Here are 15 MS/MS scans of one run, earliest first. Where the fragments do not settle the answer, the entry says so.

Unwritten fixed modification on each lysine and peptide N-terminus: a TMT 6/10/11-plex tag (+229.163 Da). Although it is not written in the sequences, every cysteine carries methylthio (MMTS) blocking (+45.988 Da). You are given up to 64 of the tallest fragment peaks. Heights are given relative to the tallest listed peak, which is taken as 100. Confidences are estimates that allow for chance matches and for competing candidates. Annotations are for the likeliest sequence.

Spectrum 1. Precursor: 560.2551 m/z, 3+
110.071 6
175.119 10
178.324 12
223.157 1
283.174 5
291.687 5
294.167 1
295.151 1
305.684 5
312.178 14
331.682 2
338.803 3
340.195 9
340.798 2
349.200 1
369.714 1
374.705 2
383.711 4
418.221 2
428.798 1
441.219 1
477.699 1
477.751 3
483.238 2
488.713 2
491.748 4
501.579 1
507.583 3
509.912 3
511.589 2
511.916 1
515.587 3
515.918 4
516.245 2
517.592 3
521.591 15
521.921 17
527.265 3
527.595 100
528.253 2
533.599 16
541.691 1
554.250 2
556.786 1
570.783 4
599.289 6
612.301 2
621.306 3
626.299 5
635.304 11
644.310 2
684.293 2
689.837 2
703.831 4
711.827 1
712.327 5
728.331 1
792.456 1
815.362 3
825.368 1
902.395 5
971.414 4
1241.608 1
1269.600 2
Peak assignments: 175.119 -> y1, 312.178 -> y2, 441.219 -> y3, 528.253 -> y4, 599.289 -> y5, 728.331 -> y6, 815.362 -> y7, 902.395 -> y8, 305.684 -> b3^2, 684.293 -> b10^2, 294.167 -> y2-H2O, 295.151 -> y2-NH3, 971.414 -> y9-H3PO4, 340.195 -> b4-H3PO4^2, 383.711 -> b5-H3PO4^2, 491.748 -> b7-H3PO4^2, 527.265 -> b8-H3PO4^2, 570.783 -> b9-H3PO4^2, 1269.600 -> b10-H3PO4, 635.304 -> b10-H3PO4^2, 703.831 -> b11-H3PO4^2, 527.595 -> precursor-H3PO4^3, 554.250 -> precursor-H2O^3, 110.071 -> H immonium
Peptide: RSHS(+79.97)SSEASEHR (prob. 0.95)

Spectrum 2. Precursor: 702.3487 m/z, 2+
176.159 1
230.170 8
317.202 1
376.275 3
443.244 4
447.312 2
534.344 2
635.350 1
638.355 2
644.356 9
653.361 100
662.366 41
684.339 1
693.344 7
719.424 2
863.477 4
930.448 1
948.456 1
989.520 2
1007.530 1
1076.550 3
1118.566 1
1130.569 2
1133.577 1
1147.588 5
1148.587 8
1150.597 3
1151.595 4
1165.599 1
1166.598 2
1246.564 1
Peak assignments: 376.275 -> y1, 447.312 -> y2, 534.344 -> y3, 719.424 -> y6, 863.477 -> y8, 317.202 -> b1, 989.520 -> y10-H3PO4, 443.244 -> b3-H3PO4, 930.448 -> b10-H3PO4, 653.361 -> precursor-H3PO4^2, 693.344 -> precursor-H2O^2, 230.170 -> intact tag
Peptide: SGS(+79.97)GSGGASAK (prob. 0.75); alternatively S(+79.97)GSGSGGASAK (prob. 0.20)
These differ only in where the modification sits.

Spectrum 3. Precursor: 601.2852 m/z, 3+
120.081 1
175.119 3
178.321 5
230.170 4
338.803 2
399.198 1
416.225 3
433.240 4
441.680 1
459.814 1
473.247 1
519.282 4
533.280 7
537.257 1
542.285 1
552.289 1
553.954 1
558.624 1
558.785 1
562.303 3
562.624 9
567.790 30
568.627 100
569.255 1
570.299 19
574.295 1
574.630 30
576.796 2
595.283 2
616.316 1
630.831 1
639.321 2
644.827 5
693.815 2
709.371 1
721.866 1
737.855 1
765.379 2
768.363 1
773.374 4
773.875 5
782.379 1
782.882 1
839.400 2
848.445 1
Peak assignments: 175.119 -> y1, 416.225 -> y4, 473.247 -> y5, 570.299 -> y6, 562.303 -> b4, 709.371 -> b5, 433.240 -> b6^2, 533.280 -> b8^2, 693.815 -> b11^2, 399.198 -> y4-NH3, 552.289 -> y6-H2O, 639.321 -> y7-H3PO4, 768.363 -> y8-H3PO4, 839.400 -> y9-H3PO4, 848.445 -> b6-NH3, 567.790 -> b9-H3PO4^2, 616.316 -> b10-H3PO4^2, 644.827 -> b11-H3PO4^2, 721.866 -> b13-H3PO4^2, 765.379 -> b14-H3PO4^2, 568.627 -> precursor-H3PO4^3, 595.283 -> precursor-H2O^3, 120.081 -> F immonium, 230.170 -> intact tag
Peptide: TSSGFRAES(+79.97)PGPGSR (prob. 0.99)

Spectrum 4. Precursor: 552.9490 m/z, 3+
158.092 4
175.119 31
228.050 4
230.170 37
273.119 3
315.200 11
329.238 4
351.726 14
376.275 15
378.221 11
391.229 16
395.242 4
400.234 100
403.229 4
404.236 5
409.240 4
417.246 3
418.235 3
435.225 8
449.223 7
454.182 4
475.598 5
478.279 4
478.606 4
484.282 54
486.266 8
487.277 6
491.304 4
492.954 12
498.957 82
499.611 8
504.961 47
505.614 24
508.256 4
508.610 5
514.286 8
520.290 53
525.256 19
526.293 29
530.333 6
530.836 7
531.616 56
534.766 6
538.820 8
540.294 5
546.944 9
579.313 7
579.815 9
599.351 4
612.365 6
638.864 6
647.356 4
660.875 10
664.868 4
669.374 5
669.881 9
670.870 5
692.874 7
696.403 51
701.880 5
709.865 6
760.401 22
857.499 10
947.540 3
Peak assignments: 175.119 -> y1, 403.229 -> y3, 760.401 -> y6, 329.238 -> b1, 315.200 -> b4^2, 449.223 -> b6^2, 158.092 -> y1-NH3, 273.119 -> y2-NH3, 486.266 -> y4-CH4SO, 599.351 -> y5-CH4SO, 696.403 -> y6-CH4SO, 612.365 -> b4-NH3, 400.234 -> b6-H3PO4^2, 692.874 -> b11-H3PO4^2, 520.290 -> precursor-H3PO4^3, 531.616 -> precursor-CH4SO^3, 546.944 -> precursor-H2O^3, 230.170 -> intact tag
Peptide: VSGRTS(+79.97)PLM(+15.99)LDR (prob. 0.80); alternatively VSGRT(+79.97)SPLM(+15.99)LDR (prob. 0.10)
These differ only in where the modification sits.

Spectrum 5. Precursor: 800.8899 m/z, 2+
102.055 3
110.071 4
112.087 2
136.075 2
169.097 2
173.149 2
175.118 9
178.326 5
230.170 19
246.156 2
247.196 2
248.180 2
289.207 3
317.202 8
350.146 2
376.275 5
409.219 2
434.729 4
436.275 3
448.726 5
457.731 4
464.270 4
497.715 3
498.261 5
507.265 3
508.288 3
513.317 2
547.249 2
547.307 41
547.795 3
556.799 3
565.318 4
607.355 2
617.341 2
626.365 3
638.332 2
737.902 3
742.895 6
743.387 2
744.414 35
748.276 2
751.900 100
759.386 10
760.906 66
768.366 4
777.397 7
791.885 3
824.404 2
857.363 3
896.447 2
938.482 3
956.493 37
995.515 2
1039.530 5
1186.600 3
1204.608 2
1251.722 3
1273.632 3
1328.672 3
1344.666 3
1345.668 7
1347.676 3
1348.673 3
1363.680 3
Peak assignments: 175.118 -> y1, 246.156 -> y2, 409.219 -> y3, 508.288 -> y4, 607.355 -> y5, 744.414 -> y6, 956.493 -> y8, 317.202 -> b1, 464.270 -> b2, 857.363 -> b5, 497.715 -> b6^2, 547.249 -> b7^2, 938.482 -> y8-H2O, 1039.530 -> y9-H3PO4, 1186.600 -> y10-H3PO4, 547.307 -> b3-H3PO4, 759.386 -> b5-H3PO4, 896.447 -> b6-H3PO4, 448.726 -> b6-H3PO4^2, 995.515 -> b7-H3PO4, 498.261 -> b7-H3PO4^2, 547.795 -> b8-H3PO4^2, 1328.672 -> b10-H3PO4, 289.207 -> a1, 436.275 -> a2, 751.900 -> precursor-H3PO4^2, 791.885 -> precursor-H2O^2, 350.146 -> int PDH, 110.071 -> H immonium, 112.087 -> R-NH3 immonium, 136.075 -> Y immonium, 230.170 -> intact tag
Peptide: SFT(+79.97)PDHVVYAR (prob. 0.99)

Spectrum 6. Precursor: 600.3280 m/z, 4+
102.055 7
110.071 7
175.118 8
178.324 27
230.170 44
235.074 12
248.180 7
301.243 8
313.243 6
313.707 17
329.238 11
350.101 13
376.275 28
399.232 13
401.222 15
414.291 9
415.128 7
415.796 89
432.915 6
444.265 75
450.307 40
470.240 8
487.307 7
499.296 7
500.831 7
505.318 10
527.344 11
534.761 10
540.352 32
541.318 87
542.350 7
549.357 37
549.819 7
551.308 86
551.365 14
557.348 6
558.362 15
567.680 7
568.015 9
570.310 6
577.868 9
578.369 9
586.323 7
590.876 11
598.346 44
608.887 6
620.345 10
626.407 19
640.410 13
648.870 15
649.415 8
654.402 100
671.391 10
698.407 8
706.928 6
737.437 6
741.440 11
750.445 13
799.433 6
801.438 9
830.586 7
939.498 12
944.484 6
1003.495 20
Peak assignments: 376.275 -> y1, 830.586 -> y3, 415.796 -> y3^2, 499.296 -> y4^2, 549.819 -> y5^2, 598.346 -> y6^2, 399.232 -> y6^3, 648.870 -> y7^2, 432.915 -> y7^3, 698.407 -> y8^2, 799.433 -> y10^2, 329.238 -> b1, 444.265 -> b2, 541.318 -> b3, 654.402 -> b4, 801.438 -> b5, 1003.495 -> b7, 450.307 -> y4-H3PO4^2, 500.831 -> y5-H3PO4^2, 549.357 -> y6-H3PO4^2, 649.415 -> y8-H3PO4^2, 706.928 -> y9-H3PO4^2, 750.445 -> y10-H3PO4^2, 737.437 -> b5-CH4SO, 939.498 -> b7-CH4SO, 301.243 -> a1, 626.407 -> a4, 235.074 -> int M(+15.99)S, 350.101 -> int M(+15.99)SD, 230.170 -> intact tag
Peptide: VDPIM(+15.99)SDVTPTS(+79.97)PKK (prob. 0.99)

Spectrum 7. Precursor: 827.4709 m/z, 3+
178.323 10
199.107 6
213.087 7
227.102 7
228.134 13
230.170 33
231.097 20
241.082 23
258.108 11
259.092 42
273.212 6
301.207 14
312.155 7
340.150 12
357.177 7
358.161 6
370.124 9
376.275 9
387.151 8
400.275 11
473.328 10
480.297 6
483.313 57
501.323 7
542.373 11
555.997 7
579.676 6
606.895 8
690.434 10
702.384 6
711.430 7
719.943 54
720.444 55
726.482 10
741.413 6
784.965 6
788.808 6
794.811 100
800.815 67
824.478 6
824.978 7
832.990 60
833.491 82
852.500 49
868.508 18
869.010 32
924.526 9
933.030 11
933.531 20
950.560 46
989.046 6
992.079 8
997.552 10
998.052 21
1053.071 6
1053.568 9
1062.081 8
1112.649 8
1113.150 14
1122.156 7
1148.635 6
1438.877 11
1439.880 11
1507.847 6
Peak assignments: 376.275 -> y1, 690.434 -> y4, 1148.635 -> y8, 852.500 -> y11^2, 950.560 -> y13^2, 301.207 -> b1, 400.275 -> b2, 1053.071 -> b15^2, 992.079 -> y14-H3PO4^2, 483.313 -> b3-H3PO4, 273.212 -> a1, 794.811 -> precursor-H3PO4^3, 340.150 -> int EEV-H2O, 358.161 -> int EEV, 230.170 -> intact tag, 1053.568 -> b15^2 13C
Peptide: AVT(+79.97)PVPTKTEEVSNLK (prob. 0.90)

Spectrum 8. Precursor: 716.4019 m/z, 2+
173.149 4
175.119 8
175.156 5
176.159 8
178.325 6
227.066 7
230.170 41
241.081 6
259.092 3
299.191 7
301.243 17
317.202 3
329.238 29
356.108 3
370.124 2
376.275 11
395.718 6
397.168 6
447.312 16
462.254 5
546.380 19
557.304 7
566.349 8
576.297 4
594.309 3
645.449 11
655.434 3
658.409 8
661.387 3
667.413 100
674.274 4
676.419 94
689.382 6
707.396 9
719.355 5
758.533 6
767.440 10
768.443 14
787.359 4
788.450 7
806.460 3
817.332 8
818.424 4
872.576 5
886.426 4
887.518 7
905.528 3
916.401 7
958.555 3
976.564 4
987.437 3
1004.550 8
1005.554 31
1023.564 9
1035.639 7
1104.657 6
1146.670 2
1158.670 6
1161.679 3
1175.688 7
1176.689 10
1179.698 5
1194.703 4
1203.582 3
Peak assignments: 376.275 -> y1, 447.312 -> y2, 546.380 -> y3, 645.449 -> y4, 758.533 -> y5, 872.576 -> y6, 1035.639 -> y7, 397.168 -> b1, 674.274 -> b3, 787.359 -> b4, 886.426 -> b5, 462.254 -> b2-H3PO4, 576.297 -> b3-H3PO4, 689.382 -> b4-H3PO4, 788.450 -> b5-H3PO4, 887.518 -> b6-H3PO4, 958.555 -> b7-H3PO4, 667.413 -> precursor-H3PO4^2, 707.396 -> precursor-H2O^2, 230.170 -> intact tag
Peptide: S(+79.97)YNLVVAK (prob. 0.99)

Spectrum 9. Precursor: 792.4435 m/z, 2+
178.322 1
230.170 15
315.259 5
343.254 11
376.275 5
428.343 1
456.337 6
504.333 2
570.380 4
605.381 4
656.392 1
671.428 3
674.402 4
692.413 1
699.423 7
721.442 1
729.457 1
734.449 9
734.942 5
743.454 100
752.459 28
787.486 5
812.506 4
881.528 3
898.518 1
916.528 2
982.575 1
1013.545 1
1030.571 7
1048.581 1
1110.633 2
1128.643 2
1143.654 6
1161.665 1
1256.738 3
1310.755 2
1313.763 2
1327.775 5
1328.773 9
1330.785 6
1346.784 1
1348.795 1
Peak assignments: 376.275 -> y1, 504.333 -> y2, 605.381 -> y3, 343.254 -> b1, 456.337 -> b2, 570.380 -> b3, 699.423 -> b4, 812.506 -> b5, 674.402 -> y4-H3PO4, 787.486 -> y5-H3PO4, 916.528 -> y6-H3PO4, 1030.571 -> y7-H3PO4, 1143.654 -> y8-H3PO4, 881.528 -> b6-H3PO4, 982.575 -> b7-H3PO4, 1110.633 -> b8-H3PO4, 315.259 -> a1, 428.343 -> a2, 671.428 -> a4, 743.454 -> precursor-H3PO4^2, 230.170 -> intact tag
Peptide: LINELS(+79.97)TQK (prob. 0.98)

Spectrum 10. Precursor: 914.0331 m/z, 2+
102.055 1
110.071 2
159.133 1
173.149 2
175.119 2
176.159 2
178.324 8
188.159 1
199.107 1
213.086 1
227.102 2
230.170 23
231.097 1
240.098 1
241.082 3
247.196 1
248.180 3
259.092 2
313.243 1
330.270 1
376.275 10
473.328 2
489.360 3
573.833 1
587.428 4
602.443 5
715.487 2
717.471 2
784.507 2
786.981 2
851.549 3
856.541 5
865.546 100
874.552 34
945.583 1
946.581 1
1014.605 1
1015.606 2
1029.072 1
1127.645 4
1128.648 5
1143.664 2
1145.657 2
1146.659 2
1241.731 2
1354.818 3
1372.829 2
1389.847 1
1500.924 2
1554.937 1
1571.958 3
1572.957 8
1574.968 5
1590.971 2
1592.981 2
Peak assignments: 376.275 -> y1, 489.360 -> y2, 602.443 -> y3, 717.471 -> y4, 945.583 -> y6, 587.428 -> b1, 715.487 -> b2, 1014.605 -> y7-H3PO4, 784.507 -> b3-H3PO4, 1127.645 -> b6-H3PO4, 102.055 -> E immonium, 230.170 -> intact tag, 946.581 -> y6 13C, 1128.648 -> b6-H3PO4 13C
Peptide: KQS(+79.97)VEDILK (prob. 0.90)

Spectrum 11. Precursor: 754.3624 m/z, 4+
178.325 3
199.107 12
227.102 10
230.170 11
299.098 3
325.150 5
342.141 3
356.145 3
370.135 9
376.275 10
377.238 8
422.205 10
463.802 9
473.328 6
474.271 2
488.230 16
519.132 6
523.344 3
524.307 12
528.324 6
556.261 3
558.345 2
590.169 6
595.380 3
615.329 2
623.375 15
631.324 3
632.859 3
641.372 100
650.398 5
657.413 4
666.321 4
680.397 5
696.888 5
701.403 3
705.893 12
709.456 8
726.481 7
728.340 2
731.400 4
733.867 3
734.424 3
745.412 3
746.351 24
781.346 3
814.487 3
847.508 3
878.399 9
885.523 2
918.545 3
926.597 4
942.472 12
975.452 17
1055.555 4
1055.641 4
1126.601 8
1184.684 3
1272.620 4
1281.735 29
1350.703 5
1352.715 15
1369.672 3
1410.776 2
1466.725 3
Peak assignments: 666.321 -> y6, 781.346 -> y7, 878.399 -> y8, 975.452 -> y9, 488.230 -> y9^2, 1272.620 -> y12, 1369.672 -> y13, 1466.725 -> y14, 733.867 -> y14^2, 631.324 -> b5, 746.351 -> b6, 942.472 -> b8, 1055.555 -> b9, 1126.601 -> b10, 325.150 -> y6-NH3^2, 728.340 -> b6-H2O, 230.170 -> intact tag
Peptide: AGSGEDPVLAPSGT(+79.97)PPPSIPPDETFGGR (prob. 0.55); alternatively AGSGEDPVLAPS(+79.97)GTPPPSIPPDETFGGR (prob. 0.30)
These differ only in where the modification sits.

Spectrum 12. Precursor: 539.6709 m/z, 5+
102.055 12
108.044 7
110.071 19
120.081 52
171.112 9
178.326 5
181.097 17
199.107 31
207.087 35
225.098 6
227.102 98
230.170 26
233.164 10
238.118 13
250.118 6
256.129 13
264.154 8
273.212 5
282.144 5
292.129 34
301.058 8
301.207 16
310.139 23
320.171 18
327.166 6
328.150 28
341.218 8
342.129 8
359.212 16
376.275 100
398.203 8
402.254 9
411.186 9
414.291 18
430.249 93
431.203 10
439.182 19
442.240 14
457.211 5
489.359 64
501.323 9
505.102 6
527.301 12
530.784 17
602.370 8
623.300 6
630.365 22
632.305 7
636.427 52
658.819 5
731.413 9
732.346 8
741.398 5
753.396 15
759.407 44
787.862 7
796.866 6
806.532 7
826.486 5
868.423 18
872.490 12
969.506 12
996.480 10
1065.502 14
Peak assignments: 376.275 -> y1, 489.359 -> y2, 636.427 -> y3, 806.532 -> y5, 359.212 -> b1, 430.249 -> b2, 527.301 -> b3, 753.396 -> b5, 868.423 -> b6, 996.480 -> b7, 1065.502 -> b8-H3PO4, 402.254 -> a2, 238.118 -> int PTG-H2O, 256.129 -> int PTG, 310.139 -> int EPT-H2O, 328.150 -> int EPT, 342.129 -> int PED, 439.182 -> int PPED, 102.055 -> E immonium, 120.081 -> F immonium, 230.170 -> intact tag
Peptide: EAPPEDQS(+79.97)PTAEEPTGIFLK (prob. 0.95); alternatively EAPPEDQSPT(+79.97)AEEPTGIFLK (prob. 0.05)
These differ only in where the modification sits.

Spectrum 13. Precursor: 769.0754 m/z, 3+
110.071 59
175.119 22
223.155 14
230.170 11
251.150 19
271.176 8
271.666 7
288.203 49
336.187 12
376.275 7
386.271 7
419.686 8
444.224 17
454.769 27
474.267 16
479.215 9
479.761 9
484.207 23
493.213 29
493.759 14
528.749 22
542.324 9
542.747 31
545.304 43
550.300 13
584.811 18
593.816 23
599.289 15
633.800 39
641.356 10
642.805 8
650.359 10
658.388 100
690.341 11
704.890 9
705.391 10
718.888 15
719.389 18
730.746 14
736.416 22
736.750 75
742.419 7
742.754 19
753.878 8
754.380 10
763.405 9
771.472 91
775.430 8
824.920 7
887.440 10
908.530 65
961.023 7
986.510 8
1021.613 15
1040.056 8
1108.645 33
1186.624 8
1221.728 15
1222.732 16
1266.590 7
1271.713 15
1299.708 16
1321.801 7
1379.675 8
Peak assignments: 175.119 -> y1, 288.203 -> y2, 474.267 -> y4, 545.304 -> y5, 658.388 -> y6, 771.472 -> y7, 908.530 -> y8, 454.769 -> y8^2, 1021.613 -> y9, 1108.645 -> y10, 1221.728 -> y11, 386.271 -> b1, 493.213 -> b6^2, 542.747 -> b7^2, 599.289 -> b8^2, 642.805 -> b9^2, 271.176 -> y2-NH3, 641.356 -> y6-NH3, 542.324 -> b3-H3PO4, 271.666 -> b3-H3PO4^2, 336.187 -> b4-H3PO4^2, 419.686 -> b5-H2O^2, 887.440 -> b6-H3PO4, 444.224 -> b6-H3PO4^2, 484.207 -> b6-H2O^2, 986.510 -> b7-H3PO4, 493.759 -> b7-H3PO4^2, 550.300 -> b8-H3PO4^2, 1186.624 -> b9-H3PO4, 1266.590 -> b9-H2O, 593.816 -> b9-H3PO4^2, 633.800 -> b9-H2O^2, 1299.708 -> b10-H3PO4, 1379.675 -> b10-H2O, 650.359 -> b10-H3PO4^2, 690.341 -> b10-H2O^2, 718.888 -> b11-H3PO4^2, 775.430 -> b12-H3PO4^2, 736.416 -> precursor-H3PO4^3, 763.405 -> precursor-NH3^3, 223.155 -> int LH-CO, 251.150 -> int LH, 110.071 -> H immonium, 230.170 -> intact tag, 719.389 -> b11-H3PO4^2 13C, 1222.732 -> y11 13C
Peptide: RSS(+79.97)ESEVLSLHLLAGELR (prob. 0.60); alternatively RS(+79.97)SESEVLSLHLLAGELR (prob. 0.40)
These differ only in where the modification sits.

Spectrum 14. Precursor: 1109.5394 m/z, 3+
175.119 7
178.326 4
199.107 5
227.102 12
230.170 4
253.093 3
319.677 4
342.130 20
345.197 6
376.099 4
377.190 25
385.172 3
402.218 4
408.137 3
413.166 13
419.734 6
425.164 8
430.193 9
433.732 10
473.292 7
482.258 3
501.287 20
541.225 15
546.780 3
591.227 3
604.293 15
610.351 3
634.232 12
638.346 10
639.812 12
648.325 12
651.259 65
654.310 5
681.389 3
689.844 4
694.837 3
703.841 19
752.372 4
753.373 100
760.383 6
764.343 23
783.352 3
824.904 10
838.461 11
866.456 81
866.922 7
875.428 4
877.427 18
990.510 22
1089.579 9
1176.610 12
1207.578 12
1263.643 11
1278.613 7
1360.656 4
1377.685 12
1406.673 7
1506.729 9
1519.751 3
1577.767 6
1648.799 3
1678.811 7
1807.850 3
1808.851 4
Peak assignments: 175.119 -> y1, 425.164 -> y3, 651.259 -> y5, 764.343 -> y6, 877.427 -> y7, 990.510 -> y8, 1089.579 -> y9, 1176.610 -> y10, 1263.643 -> y11, 1377.685 -> y12, 1506.729 -> y13, 1577.767 -> y14, 1678.811 -> y15, 1807.850 -> y16, 345.197 -> b1, 402.218 -> b2, 501.287 -> b3, 638.346 -> b4, 319.677 -> b4^2, 753.373 -> b5, 377.190 -> b5^2, 866.456 -> b6, 433.732 -> b6^2, 482.258 -> b7^2, 546.780 -> b8^2, 1207.578 -> b9, 604.293 -> b9^2, 1278.613 -> b10, 639.812 -> b10^2, 1406.673 -> b11, 703.841 -> b11^2, 1519.751 -> b12, 760.383 -> b12^2, 1648.799 -> b13, 824.904 -> b13^2, 875.428 -> b14^2, 408.137 -> y3-NH3, 634.232 -> y5-NH3, 1360.656 -> y12-NH3, 694.837 -> b11-H2O^2, 866.922 -> b14-NH3^2, 473.292 -> a3, 610.351 -> a4, 838.461 -> a6, 199.107 -> int PE-CO, 227.102 -> int PE, 253.093 -> int HD, 342.130 -> int PED, 376.099 -> int PEC, 413.166 -> int PEDA, 541.225 -> int PEDAQ, 654.310 -> int PEDAQL, 230.170 -> intact tag, 1808.851 -> y16 13C
Peptide: DGVHDIPEDAQLETAENSSVIIIPECTR (prob. 0.99)

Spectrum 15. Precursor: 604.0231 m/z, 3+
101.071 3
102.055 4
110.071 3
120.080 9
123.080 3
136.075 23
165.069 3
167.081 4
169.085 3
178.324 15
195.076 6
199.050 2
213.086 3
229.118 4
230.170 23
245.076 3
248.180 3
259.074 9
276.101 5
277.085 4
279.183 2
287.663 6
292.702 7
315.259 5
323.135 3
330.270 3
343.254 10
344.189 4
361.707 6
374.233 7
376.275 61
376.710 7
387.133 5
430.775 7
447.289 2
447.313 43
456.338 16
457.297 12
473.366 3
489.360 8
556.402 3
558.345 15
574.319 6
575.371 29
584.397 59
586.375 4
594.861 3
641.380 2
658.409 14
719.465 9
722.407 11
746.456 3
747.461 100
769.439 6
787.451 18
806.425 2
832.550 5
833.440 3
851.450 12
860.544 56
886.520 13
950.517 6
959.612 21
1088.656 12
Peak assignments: 376.275 -> y1, 447.313 -> y2, 575.371 -> y3, 722.407 -> y4, 361.707 -> y4^2, 851.450 -> y5, 950.517 -> y6, 343.254 -> b1, 456.338 -> b2, 584.397 -> b3, 747.461 -> b4, 860.544 -> b5, 959.612 -> b6, 1088.656 -> b7, 558.345 -> y3-NH3, 658.409 -> y4-CH4SO, 787.451 -> y5-CH4SO, 833.440 -> y5-H2O, 886.520 -> y6-CH4SO, 315.259 -> a1, 556.402 -> a3, 719.465 -> a4, 832.550 -> a5, 229.118 -> int VE, 259.074 -> int EM(+15.99)-H2O, 276.101 -> int M(+15.99)Q, 277.085 -> int EM(+15.99), 101.071 -> Q immonium, 102.055 -> E immonium, 136.075 -> Y immonium, 230.170 -> intact tag
Peptide: IIQYIVEM(+15.99)QAK (prob. 0.99)

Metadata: The sample analysed here came from Mus musculus. The sample was digested using trypsin. The instrument in this experiment was Orbitrap Fusion Lumos.